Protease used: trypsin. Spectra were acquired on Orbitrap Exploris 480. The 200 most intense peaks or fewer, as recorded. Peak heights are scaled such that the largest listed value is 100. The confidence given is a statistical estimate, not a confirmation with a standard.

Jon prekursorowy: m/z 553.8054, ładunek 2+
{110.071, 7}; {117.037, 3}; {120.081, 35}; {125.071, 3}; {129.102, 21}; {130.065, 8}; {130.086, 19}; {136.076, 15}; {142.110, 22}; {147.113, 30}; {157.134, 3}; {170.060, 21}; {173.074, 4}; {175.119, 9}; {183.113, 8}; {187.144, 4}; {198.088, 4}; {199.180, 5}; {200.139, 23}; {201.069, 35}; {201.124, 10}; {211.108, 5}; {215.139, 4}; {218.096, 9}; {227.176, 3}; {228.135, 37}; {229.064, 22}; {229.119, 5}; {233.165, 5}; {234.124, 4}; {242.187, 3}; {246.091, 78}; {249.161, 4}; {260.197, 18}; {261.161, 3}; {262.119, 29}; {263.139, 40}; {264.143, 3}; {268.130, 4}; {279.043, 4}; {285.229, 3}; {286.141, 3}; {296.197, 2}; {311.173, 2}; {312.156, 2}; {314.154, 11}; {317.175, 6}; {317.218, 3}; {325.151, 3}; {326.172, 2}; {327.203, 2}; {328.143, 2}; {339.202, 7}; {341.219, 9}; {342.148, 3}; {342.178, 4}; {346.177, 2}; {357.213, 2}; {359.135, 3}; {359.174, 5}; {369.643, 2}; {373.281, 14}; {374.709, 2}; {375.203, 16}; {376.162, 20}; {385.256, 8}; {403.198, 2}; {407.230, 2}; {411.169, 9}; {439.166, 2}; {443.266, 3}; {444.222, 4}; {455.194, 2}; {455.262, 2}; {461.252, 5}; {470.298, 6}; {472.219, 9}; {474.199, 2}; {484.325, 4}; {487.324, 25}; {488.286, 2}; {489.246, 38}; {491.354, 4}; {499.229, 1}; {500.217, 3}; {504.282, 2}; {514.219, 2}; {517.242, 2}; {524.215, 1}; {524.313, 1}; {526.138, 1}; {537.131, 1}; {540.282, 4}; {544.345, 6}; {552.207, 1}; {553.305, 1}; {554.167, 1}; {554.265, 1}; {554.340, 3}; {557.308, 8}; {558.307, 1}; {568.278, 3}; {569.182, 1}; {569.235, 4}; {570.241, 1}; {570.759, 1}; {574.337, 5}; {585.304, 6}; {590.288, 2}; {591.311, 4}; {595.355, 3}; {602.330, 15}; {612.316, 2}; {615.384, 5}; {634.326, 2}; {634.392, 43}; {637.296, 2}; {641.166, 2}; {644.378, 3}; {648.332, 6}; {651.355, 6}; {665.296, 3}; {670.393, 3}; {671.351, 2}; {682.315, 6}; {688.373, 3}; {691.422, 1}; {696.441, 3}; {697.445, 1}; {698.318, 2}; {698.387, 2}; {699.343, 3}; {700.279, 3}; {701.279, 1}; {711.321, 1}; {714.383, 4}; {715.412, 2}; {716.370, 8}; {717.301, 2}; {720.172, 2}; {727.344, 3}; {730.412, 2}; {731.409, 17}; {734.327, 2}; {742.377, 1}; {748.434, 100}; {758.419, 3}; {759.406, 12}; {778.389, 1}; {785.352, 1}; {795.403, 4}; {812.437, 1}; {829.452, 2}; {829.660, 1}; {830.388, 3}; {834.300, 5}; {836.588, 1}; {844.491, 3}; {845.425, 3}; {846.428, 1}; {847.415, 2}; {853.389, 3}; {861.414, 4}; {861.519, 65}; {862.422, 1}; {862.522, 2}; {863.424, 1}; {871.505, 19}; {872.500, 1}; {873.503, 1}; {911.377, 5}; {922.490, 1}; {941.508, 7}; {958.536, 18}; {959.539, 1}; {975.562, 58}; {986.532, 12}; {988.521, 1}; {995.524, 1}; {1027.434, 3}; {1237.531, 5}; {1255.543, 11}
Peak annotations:
| m/z | ion |
|---|---|
| 147.113 | y1 |
| 260.197 | y2 |
| 373.281 | y3 |
| 487.324 | y4 |
| 634.392 | y5 |
| 748.434 | y6 |
| 861.519 | y7 |
| 975.562 | y8 |
| 488.286 | y8(2+) |
| 246.091 | b2 |
| 359.174 | b3 |
| 734.327 | b6 |
| 847.415 | b7 |
| 129.102 | y1-H2O |
| 130.086 | y1-NH3 |
| 242.187 | y2-H2O |
| 470.298 | y4-NH3 |
| 731.409 | y6-NH3 |
| 844.491 | y7-NH3 |
| 958.536 | y8-NH3 |
| 229.064 | b2-NH3 |
| 342.148 | b3-NH3 |
| 717.301 | b6-NH3 |
| 830.388 | b7-NH3 |
| 218.096 | a2 |
| 199.180 | int LL-CO |
| 200.139 | int NI-CO |
| 227.176 | int LL |
| 228.135 | int NI |
| 234.124 | int NF-CO |
| 262.119 | int NF |
| 341.219 | int NLL |
| 342.178 | int NIN |
| 375.203 | int INF |
| 376.162 | int NFN |
| 489.246 | int NINF |
| 120.081 | imm. F |
| 862.522 | y7 iso1 |
| 959.539 | y8-NH3 iso1 |
Peptide candidates: {"MNINFNLLK": "almost certain, 99%"}
PTMs: none
Elemental formula: C50H83N13O13S
Calculated mass: 1105.5954 Da
Precursor error: +0.8 ppm
Share of listed intensity explained: 56%
Bonds covered: 8 of 8
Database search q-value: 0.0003
Measured neutral mass: 1105.596 Da
Order taken from the database: none